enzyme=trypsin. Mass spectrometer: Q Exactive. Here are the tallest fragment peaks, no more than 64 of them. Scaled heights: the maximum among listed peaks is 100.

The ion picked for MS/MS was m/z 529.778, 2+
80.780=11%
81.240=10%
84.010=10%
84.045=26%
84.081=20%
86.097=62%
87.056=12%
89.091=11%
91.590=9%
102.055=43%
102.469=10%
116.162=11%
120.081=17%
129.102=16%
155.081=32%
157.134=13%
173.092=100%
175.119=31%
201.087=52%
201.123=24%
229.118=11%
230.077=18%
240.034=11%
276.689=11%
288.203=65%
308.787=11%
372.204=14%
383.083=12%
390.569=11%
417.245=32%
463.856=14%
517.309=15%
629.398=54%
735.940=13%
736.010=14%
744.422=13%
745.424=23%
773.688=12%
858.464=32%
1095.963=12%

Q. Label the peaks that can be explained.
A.
m/z 175.119: y1+
m/z 288.203: y2+
m/z 417.245: y3+
m/z 629.398: y5+
m/z 744.422: y6+
m/z 858.464: y7+
m/z 201.087: b2+
m/z 173.092: a2+
m/z 230.077: internal ND
m/z 84.045: imm E-H2O
m/z 86.097: imm L/I
m/z 87.056: imm N
m/z 102.055: imm E

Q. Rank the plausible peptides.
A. AENDVLELR (99%)

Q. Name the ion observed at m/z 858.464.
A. The ion observed at m/z 858.464 is y7+. It represents the last 7 residues (NDVLELR), charge 1+.

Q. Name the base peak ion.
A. The identity of the m/z 173.092 peak is a2+: the first 2 residues (AE), charge 1+, minus CO.